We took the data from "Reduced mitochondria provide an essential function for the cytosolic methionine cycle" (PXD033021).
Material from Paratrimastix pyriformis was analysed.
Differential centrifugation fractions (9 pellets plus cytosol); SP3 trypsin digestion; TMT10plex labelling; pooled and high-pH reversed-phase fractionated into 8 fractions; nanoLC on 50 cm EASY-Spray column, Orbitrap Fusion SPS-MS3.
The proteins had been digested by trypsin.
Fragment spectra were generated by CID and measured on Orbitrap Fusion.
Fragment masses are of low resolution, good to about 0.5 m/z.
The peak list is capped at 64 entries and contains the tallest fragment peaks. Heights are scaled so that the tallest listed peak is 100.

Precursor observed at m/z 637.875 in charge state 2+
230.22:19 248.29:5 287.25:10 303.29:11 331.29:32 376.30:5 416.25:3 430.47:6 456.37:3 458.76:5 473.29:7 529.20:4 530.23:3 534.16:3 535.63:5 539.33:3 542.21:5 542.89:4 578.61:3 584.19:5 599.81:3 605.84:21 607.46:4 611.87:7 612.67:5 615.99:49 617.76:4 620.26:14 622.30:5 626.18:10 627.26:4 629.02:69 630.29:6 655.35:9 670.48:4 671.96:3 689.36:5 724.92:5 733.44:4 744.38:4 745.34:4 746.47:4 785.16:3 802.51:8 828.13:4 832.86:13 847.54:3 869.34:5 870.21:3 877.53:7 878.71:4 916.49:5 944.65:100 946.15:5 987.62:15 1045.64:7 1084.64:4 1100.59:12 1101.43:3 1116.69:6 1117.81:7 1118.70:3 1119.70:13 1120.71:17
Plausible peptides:
* (tmt)-TPNLFGGAIR [99%]
PTMs: a TMT 6/10/11-plex tag on the N-terminus
Calculated monoisotopic mass: 1273.7346 Da
Backbone bonds with an ion: 9 of 9
Species: Paratrimastix pyriformis
Stretches of unproven order: none
Peak labels: a1 at 303.29 | b1 at 331.29 | y4 at 416.25 | y5-NH3 at 456.37 | y5 at 473.29 | b3 at 542.21 | y6 at 620.26 | precursor-H2O(2+) at 629.02 | b4 at 655.35 | y7 at 733.44 | b5 at 802.51 | y8 at 847.54 | b7 at 916.49 | y9 at 944.65 | b8 at 987.62 | b9 at 1100.59 | b9 M+1 at 1101.43